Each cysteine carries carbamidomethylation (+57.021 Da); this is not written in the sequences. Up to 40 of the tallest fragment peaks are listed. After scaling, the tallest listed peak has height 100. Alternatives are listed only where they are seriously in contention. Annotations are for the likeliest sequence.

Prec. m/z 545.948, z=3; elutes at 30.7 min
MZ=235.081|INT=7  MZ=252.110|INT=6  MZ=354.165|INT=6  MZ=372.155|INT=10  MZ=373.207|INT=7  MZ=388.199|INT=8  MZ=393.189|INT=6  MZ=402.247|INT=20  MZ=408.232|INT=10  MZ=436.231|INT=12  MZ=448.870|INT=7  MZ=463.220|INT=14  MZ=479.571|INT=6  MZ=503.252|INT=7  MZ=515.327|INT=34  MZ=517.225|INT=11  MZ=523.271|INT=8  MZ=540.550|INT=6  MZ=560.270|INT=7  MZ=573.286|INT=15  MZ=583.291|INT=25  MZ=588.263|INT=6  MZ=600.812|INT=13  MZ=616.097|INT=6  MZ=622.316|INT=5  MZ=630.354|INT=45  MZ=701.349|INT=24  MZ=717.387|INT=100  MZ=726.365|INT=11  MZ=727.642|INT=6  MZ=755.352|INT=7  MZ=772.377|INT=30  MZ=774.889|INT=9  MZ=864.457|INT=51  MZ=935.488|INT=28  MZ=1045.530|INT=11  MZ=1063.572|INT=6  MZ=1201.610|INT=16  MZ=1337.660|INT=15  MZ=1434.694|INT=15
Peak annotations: 252.110 (internal NH); 402.247 (y3); 408.232 (a4); 436.231 (b4); 463.220 (internal FSDI); 515.327 (y4); 517.225 (internal NHHQ); 523.271 (y9-18(2+)); 573.286 (b5); 600.812 (y10(2+)); 630.354 (y5); 701.349 (b6); 717.387 (y6); 726.365 (y12(2+)); 755.352 (b7-17); 772.377 (b7); 864.457 (y7); 935.488 (y8); 1045.530 (y9-18); 1063.572 (y9); 1337.660 (y11); 1434.694 (y12-17)
Best candidate: ALNHHQAFSDIINR
Conf.: very high
Modified residues: none; Matched intensity: 77%; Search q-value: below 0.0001; Observed mass: 1634.822 Da

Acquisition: The digesting enzyme was trypsin. MS/MS acquired on timsTOF Pro.